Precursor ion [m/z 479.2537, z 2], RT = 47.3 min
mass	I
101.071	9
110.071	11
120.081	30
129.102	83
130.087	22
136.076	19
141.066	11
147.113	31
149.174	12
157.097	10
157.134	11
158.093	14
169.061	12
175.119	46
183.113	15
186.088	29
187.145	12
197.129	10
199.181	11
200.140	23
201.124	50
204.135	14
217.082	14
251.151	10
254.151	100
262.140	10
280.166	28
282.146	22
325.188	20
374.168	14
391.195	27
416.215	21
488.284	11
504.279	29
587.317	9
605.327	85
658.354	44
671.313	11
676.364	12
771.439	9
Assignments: y1 +R 175.12, y3 +SE 391.20, y4 +L 504.28, y5 +T 605.33, y6 +A 676.36, b2 +AN(-nh3) 169.06, b3 +I 282.15, y1-NH3 158.09, y3-NH3 374.17, y5-H2O 587.32, y6-H2O 658.35, y7-H2O 771.44, a2 141.07, a3 254.15, internal LS-H2O 183.11, internal LS 201.12, internal SE 217.08
First choice: AN(-nh3)IATLSER (70%); else other (30%)

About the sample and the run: Sample source (organism): Fusobacterium nucleatum subsp. nucleatum ATCC 23726. The protease used was trypsin. Instrument: Orbitrap Fusion; fragmentation: HCD.